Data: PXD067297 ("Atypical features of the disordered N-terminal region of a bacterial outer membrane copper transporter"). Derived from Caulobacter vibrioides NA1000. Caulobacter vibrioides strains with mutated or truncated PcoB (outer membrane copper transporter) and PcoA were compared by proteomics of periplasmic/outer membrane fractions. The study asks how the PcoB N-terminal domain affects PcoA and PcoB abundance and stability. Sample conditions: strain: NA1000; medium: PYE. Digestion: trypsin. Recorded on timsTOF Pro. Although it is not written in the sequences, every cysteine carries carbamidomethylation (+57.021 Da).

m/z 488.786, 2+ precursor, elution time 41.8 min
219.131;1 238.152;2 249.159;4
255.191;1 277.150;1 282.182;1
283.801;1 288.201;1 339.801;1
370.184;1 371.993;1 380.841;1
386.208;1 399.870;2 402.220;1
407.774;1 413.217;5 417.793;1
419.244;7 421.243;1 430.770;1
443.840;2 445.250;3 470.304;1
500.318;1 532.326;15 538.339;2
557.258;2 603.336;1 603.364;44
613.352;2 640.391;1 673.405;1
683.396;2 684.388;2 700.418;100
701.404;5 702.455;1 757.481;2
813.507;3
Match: YIPALMLR
Match confidence: 99%
Modifications: none
Theoretical neutral mass: 975.5576 Da
Matched intensity: 79%
Bonds covered: 6 of 7
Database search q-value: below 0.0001
From protein: Glycosyl transferase family protein (CCNA_00502, A0A0H3C700)
Protein's organism: Caulobacter vibrioides
Stretches of unproven order: L7-R8
Peak identities: a2 = 249.159, b2 = 277.150, IPA internal = 282.182, y2 = 288.201, y3-NH3 = 402.220, y3 = 419.244, b4 = 445.250, y4 = 532.326, y5 = 603.364, y6-NH3 = 683.396, y6 = 700.418, y7 = 813.507